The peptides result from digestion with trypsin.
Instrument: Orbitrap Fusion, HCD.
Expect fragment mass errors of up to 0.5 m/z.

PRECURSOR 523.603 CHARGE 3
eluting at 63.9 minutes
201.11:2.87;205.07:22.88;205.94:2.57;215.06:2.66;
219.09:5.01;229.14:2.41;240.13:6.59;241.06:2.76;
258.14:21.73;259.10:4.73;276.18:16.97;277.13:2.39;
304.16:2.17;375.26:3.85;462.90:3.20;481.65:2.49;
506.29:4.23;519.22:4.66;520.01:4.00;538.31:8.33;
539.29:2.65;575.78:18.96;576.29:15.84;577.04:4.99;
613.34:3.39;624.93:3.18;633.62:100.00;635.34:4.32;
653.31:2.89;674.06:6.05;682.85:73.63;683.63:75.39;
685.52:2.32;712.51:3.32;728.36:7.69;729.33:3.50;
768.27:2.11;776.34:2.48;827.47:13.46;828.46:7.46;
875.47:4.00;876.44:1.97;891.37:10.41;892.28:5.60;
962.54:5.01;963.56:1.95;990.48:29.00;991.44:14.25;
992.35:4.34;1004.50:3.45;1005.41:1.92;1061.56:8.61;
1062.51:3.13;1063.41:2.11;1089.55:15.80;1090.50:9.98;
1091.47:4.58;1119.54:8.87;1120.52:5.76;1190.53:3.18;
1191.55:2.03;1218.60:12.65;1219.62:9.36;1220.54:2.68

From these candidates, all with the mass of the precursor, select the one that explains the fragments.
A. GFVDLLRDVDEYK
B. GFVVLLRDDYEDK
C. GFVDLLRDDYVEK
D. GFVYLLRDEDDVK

C. A count of matched b and y ions gives 10 for A, 5 for B, 12 for C and 5 for D.

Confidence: 0.99
Fragment matches: 633.62 = y10^2; 682.85 = y11^2; 205.07 = b2; 258.14 = y2-H2O; 575.78 = y9^2; 276.18 = y2; 538.31 = y4; 519.22 = y8^2; 635.34 = y5-H2O; 375.26 = y3; 462.90 = y7^2; 653.31 = y5; 539.29 = y4 13C; 304.16 = b3; 768.27 = y6